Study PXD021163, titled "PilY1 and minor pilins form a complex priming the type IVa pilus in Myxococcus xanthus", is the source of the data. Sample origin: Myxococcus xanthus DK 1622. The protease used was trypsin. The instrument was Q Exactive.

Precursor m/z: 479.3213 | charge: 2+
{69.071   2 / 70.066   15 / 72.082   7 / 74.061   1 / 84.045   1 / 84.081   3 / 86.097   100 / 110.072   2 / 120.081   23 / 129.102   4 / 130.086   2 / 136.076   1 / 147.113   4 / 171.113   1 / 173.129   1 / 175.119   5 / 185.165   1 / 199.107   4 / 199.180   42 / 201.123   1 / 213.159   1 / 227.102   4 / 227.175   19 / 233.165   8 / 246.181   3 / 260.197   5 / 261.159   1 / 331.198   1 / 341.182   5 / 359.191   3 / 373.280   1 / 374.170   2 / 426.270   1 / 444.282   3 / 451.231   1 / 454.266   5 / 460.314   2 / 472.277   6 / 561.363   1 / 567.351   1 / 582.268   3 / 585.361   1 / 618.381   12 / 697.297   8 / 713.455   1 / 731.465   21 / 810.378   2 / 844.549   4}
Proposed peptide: ILIGTSILK
Confidence in the match: 99%
Competing matches: none found
Modifications: none
Elemental formula: C45H84N10O12
Error: +1.1 ppm
Explained intensity: 67%
Source protein: FHA domain protein (MXAN_2001, Q1DAT7)
Measured neutral mass: 956.628 Da
Marked peaks:
| m/z | ion |
|---|---|
| 74.061 | T immonium |
| 84.081 | K-17 immonium |
| 86.097 | L/I immonium |
| 129.102 | y1-18 |
| 130.086 | y1-17 |
| 147.113 | y1 |
| 171.113 | IG internal |
| 173.129 | SI-28 internal |
| 199.180 | a2 |
| 201.123 | SI internal |
| 227.175 | b2 |
| 260.197 | y2 |
| 359.191 | IGTS internal |
| 373.280 | y3 |
| 460.314 | y4 |
| 561.363 | y5 |
| 567.351 | b6-18 |
| 585.361 | b6 |
| 618.381 | y6 |
| 713.455 | y7-18 |
| 731.465 | y7 |
| 844.549 | y8 |